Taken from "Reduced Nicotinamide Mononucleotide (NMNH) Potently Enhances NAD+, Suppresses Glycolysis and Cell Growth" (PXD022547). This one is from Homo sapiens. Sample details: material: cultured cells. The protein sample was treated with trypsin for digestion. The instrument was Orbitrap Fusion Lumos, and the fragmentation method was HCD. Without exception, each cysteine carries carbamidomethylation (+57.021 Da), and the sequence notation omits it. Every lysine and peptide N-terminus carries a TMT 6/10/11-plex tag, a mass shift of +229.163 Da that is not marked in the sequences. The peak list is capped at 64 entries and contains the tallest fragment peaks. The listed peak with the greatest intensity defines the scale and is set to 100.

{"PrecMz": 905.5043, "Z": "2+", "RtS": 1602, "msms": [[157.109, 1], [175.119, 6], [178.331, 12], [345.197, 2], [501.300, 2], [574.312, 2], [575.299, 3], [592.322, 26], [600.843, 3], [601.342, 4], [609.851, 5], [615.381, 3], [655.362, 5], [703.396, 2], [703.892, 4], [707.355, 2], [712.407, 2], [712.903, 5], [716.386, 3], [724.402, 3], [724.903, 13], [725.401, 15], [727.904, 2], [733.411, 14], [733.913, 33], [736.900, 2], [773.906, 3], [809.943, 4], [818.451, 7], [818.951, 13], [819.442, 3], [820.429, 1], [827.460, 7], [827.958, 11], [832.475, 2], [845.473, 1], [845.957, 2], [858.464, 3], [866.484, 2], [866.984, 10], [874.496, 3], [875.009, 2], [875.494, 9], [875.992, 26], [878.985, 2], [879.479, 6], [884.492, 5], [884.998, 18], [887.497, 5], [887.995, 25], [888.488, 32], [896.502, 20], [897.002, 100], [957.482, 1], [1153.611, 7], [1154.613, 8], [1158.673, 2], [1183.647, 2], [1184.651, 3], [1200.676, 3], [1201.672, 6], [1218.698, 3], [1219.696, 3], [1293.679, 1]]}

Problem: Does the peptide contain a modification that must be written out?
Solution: No reportable modification.

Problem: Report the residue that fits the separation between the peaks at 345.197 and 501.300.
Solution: Here the gap is 156.103, a match for arginine (R) with its residue mass of 156.101.

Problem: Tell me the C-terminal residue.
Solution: Arginine, written R.

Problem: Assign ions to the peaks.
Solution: 175.119 -> y1 +R, 592.322 -> y5, 707.355 -> y6 +D, 820.429 -> y7 +L, 957.482 -> y8 +H, 1153.611 -> y10 +PV, 655.362 -> y11²⁺ +R, 733.411 -> y12²⁺ +R, 345.197 -> b1 +D, 501.300 -> b2 +R, 1218.698 -> b8, 609.851 -> b8²⁺, 818.451 -> b12²⁺, 157.109 -> y1-H2O, 575.299 -> y5-NH3, 724.402 -> y12-H2O²⁺, 724.903 -> y12-NH3²⁺, 1200.676 -> b8-H2O, 1201.672 -> b8-NH3, 600.843 -> b8-H2O²⁺, 601.342 -> b8-NH3²⁺, 809.943 -> b12-NH3²⁺, 896.502 -> precursor-H2O²⁺, 897.002 -> precursor-NH3²⁺, 725.401 -> y12-NH3²⁺ M+1, 1154.613 -> y10 M+1, 1219.696 -> b8 M+1

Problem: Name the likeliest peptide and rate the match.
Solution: DRRPVHLDQAAFR (prob. 99%)

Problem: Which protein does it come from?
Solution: 5'-3' exoribonuclease 2 (XRN2, Q9H0D6), residues 804 to 816.

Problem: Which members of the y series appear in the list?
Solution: y1, y5, y6, y7, y8, y10, y11 and y12.